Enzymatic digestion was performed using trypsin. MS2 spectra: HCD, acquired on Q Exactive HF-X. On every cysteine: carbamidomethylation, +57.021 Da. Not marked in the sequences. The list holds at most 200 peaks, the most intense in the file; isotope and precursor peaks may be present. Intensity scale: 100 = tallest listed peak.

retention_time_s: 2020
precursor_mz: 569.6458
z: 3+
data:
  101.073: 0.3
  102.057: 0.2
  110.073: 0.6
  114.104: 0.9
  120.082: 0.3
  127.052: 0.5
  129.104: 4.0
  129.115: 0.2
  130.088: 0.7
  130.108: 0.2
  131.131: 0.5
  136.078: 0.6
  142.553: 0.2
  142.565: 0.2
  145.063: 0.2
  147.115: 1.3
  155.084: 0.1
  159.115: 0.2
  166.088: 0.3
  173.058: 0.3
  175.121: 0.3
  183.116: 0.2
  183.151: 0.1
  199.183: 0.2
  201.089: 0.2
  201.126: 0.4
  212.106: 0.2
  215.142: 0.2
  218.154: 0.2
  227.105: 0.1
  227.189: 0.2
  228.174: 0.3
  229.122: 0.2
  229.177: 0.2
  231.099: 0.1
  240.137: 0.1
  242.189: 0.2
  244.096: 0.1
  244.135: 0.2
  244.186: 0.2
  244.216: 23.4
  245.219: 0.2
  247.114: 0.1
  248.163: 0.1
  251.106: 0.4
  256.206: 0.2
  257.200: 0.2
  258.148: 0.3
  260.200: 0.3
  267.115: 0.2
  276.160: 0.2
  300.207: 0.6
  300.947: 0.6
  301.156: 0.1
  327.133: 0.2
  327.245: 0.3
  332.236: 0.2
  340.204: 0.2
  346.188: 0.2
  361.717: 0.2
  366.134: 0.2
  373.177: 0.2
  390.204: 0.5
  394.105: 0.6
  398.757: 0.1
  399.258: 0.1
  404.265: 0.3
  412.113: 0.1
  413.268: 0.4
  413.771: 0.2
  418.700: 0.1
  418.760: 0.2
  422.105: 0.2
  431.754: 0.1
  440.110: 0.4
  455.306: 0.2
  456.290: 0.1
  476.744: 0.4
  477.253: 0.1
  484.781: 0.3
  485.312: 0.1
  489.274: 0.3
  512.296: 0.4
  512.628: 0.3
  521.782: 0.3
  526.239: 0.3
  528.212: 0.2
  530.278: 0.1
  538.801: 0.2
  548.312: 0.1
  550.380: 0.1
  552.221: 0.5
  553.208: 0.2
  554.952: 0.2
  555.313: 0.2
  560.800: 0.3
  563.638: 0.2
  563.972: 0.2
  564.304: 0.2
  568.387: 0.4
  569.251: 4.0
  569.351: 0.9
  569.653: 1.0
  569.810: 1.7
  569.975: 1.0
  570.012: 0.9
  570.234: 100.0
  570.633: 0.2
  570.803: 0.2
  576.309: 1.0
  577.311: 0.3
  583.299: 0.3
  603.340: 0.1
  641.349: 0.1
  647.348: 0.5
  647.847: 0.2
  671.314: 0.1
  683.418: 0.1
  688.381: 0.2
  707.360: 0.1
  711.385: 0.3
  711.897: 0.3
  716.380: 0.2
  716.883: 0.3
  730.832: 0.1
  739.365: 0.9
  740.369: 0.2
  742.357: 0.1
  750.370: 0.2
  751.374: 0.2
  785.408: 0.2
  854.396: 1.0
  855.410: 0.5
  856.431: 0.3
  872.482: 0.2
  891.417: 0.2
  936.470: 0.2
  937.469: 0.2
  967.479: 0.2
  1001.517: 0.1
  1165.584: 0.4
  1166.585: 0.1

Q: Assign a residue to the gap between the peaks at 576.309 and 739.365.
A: The interval measures 163.056 and matches tyrosine (Y), residue mass 163.063.

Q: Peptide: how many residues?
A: It contains 15 residues.

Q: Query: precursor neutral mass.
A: Take the m/z, subtract 1.00728, multiply what remains by 3, and you get 1705.916 Da.

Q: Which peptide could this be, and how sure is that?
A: GDIKKPTIDYSVNEK (confidence 99%)

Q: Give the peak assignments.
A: 147.115 (y1), 276.160 (y2), 390.204 (y3), 489.274 (y4), 576.309 (y5), 739.365 (y6), 854.396 (y7), 967.479 (y8), 1165.584 (y10), 583.299 (y10++), 647.348 (y11++), 512.296 (y13+++), 173.058 (b2), 484.781 (b9++), 716.380 (b13++), 129.104 (y1-H2O), 130.088 (y1-NH3), 373.177 (y3-NH3), 418.700 (y7-H2O++), 361.717 (b7-H2O++), 145.063 (a2), 258.148 (a3), 563.638 (p-H2O+++), 102.057 (imm. E), 136.078 (imm. Y), 130.108 (y1-H2O iso1), 512.628 (y13+++ iso1), 563.972 (p-H2O+++ iso1), 564.304 (p-H2O+++ iso2), 577.311 (y5 iso1), 647.847 (y11++ iso1), 716.883 (b13++ iso1), 740.369 (y6 iso1), 1166.585 (y10 iso1)